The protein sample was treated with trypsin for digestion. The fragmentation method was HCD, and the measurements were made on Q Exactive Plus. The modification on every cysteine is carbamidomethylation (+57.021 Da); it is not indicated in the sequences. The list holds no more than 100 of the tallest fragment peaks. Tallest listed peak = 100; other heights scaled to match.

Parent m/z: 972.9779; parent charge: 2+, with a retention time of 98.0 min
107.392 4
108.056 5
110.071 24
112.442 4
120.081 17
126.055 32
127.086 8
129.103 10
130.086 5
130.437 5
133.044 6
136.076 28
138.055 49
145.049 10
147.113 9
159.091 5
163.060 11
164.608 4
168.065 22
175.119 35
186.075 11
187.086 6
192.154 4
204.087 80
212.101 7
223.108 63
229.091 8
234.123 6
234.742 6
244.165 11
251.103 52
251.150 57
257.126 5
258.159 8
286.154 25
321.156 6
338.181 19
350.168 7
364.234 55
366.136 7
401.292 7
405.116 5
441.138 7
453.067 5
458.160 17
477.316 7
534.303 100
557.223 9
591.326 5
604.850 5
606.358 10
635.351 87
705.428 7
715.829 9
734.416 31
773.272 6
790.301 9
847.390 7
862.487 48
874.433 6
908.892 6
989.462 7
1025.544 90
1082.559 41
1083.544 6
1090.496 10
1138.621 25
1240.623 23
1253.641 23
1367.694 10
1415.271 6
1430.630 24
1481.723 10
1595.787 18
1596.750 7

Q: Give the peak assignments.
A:
175.119,y(1) +R
338.181,y(2) +Y
534.303,y(4) +PV
635.351,y(5) +T
734.416,y(6) +V
862.487,y(7) +Q
1025.544,y(8) +Y
1138.621,y(9) +I
1253.641,y(10) +D
1367.694,y(11) +N
1481.723,y(12) +N
1595.787,y(13) +N
251.103,b(2) +SY
350.168,b(3) +V
321.156,y(2)-NH3
790.301,b(7)-NH3
223.108,a(2)
229.091,internal NN
458.160,internal NNND
136.076,Imm-Y

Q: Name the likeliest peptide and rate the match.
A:
1. SYVNNNDIYQVTPVYR (prob. 0.99)

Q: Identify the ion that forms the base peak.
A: The peak at m/z 534.303 is y(4): the last 4 residues (PVYR), charge 1+.

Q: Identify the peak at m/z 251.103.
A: The peak at m/z 251.103 comes from b(2), that is, the first 2 residues (SY), charge 1+.

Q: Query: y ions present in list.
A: y1, y2, y4, y5, y6, y7, y8, y9, y10, y11, y12 and y13.